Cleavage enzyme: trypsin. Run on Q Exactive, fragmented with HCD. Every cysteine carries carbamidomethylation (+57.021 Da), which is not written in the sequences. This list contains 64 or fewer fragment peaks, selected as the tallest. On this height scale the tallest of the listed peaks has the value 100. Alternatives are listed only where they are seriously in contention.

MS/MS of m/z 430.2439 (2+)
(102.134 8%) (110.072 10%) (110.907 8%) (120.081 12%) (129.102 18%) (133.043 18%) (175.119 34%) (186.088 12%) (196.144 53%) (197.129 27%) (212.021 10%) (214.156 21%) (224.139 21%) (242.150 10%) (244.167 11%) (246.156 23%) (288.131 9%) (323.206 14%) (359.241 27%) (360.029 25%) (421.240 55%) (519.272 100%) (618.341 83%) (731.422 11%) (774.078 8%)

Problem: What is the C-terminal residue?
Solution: Arginine (R).

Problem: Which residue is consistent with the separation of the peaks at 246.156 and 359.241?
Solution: The step is 113.085; leucine or isoleucine (L/I) has residue mass 113.084 and matches it.

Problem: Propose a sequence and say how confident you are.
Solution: QLVCLAR
Conf.: high

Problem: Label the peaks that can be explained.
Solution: y4 = 519.27, y5 = 618.34, p-H2O(2+) = 421.24, y1 = 175.12, y3 = 359.24, y2 = 246.16, a2 = 214.16, b2-H2O = 224.14, immonium C(cam) = 133.04, b3-H2O = 323.21, y6 = 731.42, b2 = 242.15

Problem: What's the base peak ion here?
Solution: That's y4 at m/z 519.272, in other words the last 4 residues (CLAR), charge 1+.

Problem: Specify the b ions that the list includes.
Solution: b2.

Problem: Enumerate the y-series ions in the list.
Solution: y1, y2, y3, y4, y5 and y6.

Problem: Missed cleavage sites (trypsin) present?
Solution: Missed cleavages: none.